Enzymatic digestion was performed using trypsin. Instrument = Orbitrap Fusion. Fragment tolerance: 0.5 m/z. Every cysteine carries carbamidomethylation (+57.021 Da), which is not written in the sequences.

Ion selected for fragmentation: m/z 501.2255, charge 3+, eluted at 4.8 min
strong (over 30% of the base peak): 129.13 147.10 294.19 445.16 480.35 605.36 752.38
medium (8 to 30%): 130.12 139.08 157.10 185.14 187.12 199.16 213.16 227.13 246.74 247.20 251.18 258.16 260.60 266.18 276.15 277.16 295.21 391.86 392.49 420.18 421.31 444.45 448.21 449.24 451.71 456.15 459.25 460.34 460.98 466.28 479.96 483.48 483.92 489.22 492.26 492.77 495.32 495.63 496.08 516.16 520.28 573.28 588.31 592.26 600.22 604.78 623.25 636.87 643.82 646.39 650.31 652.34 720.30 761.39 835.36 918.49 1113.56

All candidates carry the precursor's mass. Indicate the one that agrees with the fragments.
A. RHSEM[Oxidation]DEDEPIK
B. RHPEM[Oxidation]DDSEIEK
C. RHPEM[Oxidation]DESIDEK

Option B. Count of matched b and y ions: 6 for A, 14 for B and 11 for C.

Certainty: 99%
Peaks accounted for: a(1) or y(1)-H2O 129.13 | y(1) 147.10 | y(2)-H2O 258.16 | b(4) 2+ 260.60 | a(2) 266.18 | y(2) 276.15 | b(2)-NH3 277.16 | b(2) 294.19 | b(6) 2+ 391.86 | b(7) 2+ or y(11) 3+ 449.24 | b(8) 2+ 492.77 | precursor-H2O 3+ 495.32 | b(4) 520.28 | y(5)-NH3 588.31 | y(10) 2+ or b(10)-H2O 2+ 604.78 | y(5) 605.36 | b(5)-NH3 650.31 | y(6) 720.30 | y(7) 835.36 | b(9) 1113.56